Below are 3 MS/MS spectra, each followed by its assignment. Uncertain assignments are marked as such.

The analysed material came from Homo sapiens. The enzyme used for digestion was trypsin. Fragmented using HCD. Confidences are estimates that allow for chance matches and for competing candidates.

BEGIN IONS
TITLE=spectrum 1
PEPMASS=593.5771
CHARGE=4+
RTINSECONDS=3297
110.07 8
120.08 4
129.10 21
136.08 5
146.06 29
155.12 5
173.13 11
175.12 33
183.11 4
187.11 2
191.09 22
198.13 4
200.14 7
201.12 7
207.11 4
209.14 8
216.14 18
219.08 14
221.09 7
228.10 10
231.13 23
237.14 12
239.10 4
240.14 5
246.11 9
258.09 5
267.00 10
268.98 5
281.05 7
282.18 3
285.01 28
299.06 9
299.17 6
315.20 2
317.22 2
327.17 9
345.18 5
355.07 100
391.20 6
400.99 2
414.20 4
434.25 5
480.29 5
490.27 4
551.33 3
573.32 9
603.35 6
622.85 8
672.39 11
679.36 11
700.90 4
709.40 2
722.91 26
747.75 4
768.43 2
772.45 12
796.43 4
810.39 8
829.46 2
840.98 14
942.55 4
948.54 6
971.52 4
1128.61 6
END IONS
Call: MSGTVSKHVTVVGELSRLVSER, probability 99%
Marked peaks: 175.12 = y1, 722.91 = y13²⁺, 191.09 = a2, 219.08 = b2, 840.98 = y15²⁺, 772.45 = y14²⁺, 672.39 = y12²⁺, 228.10 = internal SGT-H2O, 573.32 = y10²⁺, 246.11 = internal SGT, 810.39 = b8-H2O, 622.85 = y11²⁺, 110.07 = H immonium, 948.54 = y17²⁺, 391.20 = y3, 603.35 = y5, 1128.61 = y10-NH3, 258.09 = b3-H2O, 480.29 = y8²⁺, 345.18 = internal SGTV, 942.55 = y8-NH3, 490.27 = y4, 315.20 = internal VSK, 829.46 = y7-NH3

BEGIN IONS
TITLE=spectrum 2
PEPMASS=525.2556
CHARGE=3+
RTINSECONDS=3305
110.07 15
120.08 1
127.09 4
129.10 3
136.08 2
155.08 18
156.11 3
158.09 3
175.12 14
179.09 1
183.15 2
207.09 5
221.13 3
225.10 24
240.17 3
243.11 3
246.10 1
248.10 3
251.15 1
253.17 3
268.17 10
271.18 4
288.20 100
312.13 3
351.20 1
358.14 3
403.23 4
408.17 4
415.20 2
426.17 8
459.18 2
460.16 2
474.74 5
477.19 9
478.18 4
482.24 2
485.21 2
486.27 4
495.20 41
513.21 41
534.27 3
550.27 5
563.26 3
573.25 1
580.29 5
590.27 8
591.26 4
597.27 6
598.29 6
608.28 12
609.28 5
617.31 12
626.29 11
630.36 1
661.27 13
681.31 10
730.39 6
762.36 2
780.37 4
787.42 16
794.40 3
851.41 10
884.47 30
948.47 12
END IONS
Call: HSSNSLPGLM[+15.9949]MDLR, probability 55%; HSSNSLPGLMM[+15.9949]DLR, probability 45%
Localization is not certain.
Marked peaks (first sequence): 288.20 = y2, 495.20 = b5-H2O, 513.21 = b5, 884.47 = y8-CH4SO, 225.10 = b2, 155.08 = internal PG, 787.42 = y7-CH4SO, 110.07 = H immonium, 175.12 = y1, 661.27 = internal PGLM[+15.9949]MD, 608.28 = b6-H2O, 617.31 = y5-CH4SO, 948.47 = y8, 626.29 = b6, 268.17 = internal LPG, 681.31 = y5, 851.41 = y7, 426.17 = b4, 730.39 = y6-CH4SO, 474.74 = y8²⁺, 207.09 = b2-H2O, 127.09 = internal PG-CO, 271.18 = y2-NH3, 780.37 = b8, 408.17 = b4-H2O, 403.23 = y3, 534.27 = y4, 248.10 = b5-H2O²⁺, 794.40 = y6, 312.13 = b3, 158.09 = y1-NH3, 485.21 = a5, 415.20 = internal PGLM[+15.9949], 762.36 = b8-H2O

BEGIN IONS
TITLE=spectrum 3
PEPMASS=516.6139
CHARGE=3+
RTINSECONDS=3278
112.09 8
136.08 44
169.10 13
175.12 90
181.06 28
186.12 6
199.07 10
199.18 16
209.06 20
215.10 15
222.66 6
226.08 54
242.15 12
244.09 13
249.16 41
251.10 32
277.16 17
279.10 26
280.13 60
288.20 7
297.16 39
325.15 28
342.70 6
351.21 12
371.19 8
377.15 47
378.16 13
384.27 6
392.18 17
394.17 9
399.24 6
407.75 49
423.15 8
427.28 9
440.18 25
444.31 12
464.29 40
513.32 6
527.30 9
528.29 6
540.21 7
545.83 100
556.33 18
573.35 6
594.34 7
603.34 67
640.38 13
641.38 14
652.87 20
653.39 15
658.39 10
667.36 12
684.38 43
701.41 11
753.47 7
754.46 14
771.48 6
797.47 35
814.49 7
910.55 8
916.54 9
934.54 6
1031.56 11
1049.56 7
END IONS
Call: ENVDYIIQELRR, probability 99%
Marked peaks: 545.83 = y8²⁺, 175.12 = y1, 603.34 = y9²⁺, 226.08 = b2-H2O, 407.75 = y6²⁺, 136.08 = Y immonium, 684.38 = y5-NH3, 249.16 = internal YI-CO, 464.29 = y7²⁺, 797.47 = y6-NH3, 251.10 = internal DY-CO, 325.15 = b3-H2O, 279.10 = internal DY, 440.18 = b4-H2O, 652.87 = y10²⁺, 556.33 = y4-NH3, 392.18 = internal DYI, 277.16 = internal YI, 215.10 = internal VD, 244.09 = b2, 444.31 = y3, 242.15 = internal IQ, 351.21 = y5²⁺, 701.41 = y5, 527.30 = internal QELR, 427.28 = y3-NH3, 910.55 = y7-NH3, 371.19 = internal IQE, 112.09 = R-NH3 immonium, 814.49 = y6, 594.34 = y9-H2O²⁺, 573.35 = y4, 222.66 = y3²⁺, 399.24 = y6-NH3²⁺, 342.70 = y5-NH3²⁺